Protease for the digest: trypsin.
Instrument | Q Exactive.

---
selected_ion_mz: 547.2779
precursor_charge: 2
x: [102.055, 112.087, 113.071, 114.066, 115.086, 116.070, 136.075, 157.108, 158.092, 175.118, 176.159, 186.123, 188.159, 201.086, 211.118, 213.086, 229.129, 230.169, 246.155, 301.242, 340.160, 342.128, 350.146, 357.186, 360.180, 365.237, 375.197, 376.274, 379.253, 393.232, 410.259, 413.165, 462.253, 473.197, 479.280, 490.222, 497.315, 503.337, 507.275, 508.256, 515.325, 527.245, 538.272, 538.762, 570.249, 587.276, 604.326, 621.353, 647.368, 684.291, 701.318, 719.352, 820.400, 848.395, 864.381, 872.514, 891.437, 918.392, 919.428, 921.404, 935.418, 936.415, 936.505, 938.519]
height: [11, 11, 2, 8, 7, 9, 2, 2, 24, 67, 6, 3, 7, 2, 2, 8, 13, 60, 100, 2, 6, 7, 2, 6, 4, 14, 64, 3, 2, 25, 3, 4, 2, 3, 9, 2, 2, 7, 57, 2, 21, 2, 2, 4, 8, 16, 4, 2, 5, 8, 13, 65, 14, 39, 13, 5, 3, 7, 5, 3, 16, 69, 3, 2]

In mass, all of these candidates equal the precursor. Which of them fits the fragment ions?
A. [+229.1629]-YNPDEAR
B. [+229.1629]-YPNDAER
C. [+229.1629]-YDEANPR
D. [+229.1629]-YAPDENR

A ([+229.1629]-YNPDEAR). b and y ions with a match: 12 for A, 8 for B, 6 for C and 4 for D.

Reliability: 99%
Peaks accounted for: 246.155 = y2 | 175.118 = y1 | 719.352 = b4 | 375.197 = y3 | 230.169 = intact tag | 507.275 = b2 | 848.395 = b5 | 393.232 = b1 | 158.092 = y1-NH3 | 587.276 = y5 | 365.237 = a1 | 820.400 = a5 | 229.129 = y2-NH3 | 701.318 = y6 | 102.055 = Imm-E | 112.087 = Imm-R-NH3 | 479.280 = a2 | 570.249 = y5-NH3 | 684.291 = y6-NH3 | 213.086 = int PD | 342.128 = int PDE | 357.186 = y3-H2O | 919.428 = b6 | 538.762 = p-NH3²⁺ | 604.326 = b3 | 413.165 = int PDEA | 473.197 = y4-NH3 | 891.437 = a6 | 157.108 = y1-H2O | 490.222 = y4 | 538.272 = p-H2O²⁺ | 136.075 = Imm-Y | 201.086 = int EA